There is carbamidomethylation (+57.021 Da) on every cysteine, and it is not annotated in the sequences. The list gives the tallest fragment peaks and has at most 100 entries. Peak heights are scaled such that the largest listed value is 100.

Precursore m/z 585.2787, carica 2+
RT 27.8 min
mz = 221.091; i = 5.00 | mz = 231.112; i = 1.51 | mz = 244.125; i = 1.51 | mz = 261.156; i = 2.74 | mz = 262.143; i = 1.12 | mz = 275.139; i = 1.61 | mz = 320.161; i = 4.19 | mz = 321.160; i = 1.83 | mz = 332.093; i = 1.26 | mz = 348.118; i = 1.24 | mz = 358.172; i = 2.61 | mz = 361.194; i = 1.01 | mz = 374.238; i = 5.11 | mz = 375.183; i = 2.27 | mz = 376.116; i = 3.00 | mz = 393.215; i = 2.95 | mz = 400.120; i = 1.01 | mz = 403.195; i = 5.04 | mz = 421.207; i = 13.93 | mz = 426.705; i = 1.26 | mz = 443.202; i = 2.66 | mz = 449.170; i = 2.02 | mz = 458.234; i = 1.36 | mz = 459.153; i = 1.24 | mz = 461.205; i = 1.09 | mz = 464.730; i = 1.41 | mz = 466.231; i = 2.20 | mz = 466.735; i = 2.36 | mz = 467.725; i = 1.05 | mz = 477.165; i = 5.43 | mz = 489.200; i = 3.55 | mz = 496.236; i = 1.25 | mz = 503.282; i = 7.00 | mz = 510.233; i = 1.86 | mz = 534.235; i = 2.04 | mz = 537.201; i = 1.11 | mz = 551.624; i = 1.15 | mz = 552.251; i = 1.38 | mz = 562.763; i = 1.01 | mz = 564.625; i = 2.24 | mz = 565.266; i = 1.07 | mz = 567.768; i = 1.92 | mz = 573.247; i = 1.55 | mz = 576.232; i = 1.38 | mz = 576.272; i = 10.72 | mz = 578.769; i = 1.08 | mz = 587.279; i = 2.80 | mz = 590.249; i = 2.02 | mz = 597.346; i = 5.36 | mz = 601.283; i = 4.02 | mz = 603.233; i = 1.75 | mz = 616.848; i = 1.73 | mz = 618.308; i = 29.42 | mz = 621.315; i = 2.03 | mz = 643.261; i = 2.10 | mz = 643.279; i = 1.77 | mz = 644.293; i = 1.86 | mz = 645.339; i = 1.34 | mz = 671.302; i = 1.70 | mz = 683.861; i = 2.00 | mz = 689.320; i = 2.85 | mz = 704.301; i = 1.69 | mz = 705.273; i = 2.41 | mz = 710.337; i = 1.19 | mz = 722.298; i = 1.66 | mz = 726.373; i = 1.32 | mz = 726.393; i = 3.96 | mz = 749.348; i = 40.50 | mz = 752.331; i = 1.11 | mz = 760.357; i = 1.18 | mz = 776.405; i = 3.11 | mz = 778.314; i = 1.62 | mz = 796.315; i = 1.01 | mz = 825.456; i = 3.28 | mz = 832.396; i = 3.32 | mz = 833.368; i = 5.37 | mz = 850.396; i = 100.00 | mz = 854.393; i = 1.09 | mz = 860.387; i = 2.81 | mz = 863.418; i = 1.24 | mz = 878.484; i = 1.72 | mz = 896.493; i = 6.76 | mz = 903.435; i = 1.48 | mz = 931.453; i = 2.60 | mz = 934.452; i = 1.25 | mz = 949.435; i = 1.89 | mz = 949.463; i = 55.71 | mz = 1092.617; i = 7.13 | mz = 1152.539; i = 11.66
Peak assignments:
221.091,b2
244.125,y2-NH3
261.156,y2
320.161,b3
374.238,y3
375.183,y6(2+)
376.116,MDE internal
393.215,a4
403.195,b4-H2O
421.207,b4
466.231,y8-H2O(2+)
466.735,y8-H2O(2+)+i
477.165,TMDE internal
489.200,MDEL internal
503.282,y4
534.235,b5-H2O
552.251,b5
576.272,precursor-H2O(2+)
601.283,y5-NH3
618.308,y5
749.348,y6
778.314,b7-H2O
796.315,b7
832.396,y7-H2O
833.368,y7-NH3
850.396,y7
931.453,y8-H2O
949.463,y8
Best match: GYVTMDELNK
Match probability: 99%
Other candidates: none in contention
PTMs: none
Molecular formula: C50H80N12O18S
Monoisotopic mass: 1168.5434 Da
Intensity explained: 72%
Bonds covered: 7 of 9
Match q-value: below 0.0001
Source protein: RNA polymerase sigma factor RpoD (rpoD, P52324)
Position in protein: 40-49
Precursor neutral mass: 1168.543 Da

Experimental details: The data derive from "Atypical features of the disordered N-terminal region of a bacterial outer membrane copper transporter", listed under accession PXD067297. Taxon: Caulobacter vibrioides NA1000. The sample: strain: NA1000; medium: PYE. The proteins had been digested by trypsin. What were the spectra measured on? timsTOF Pro.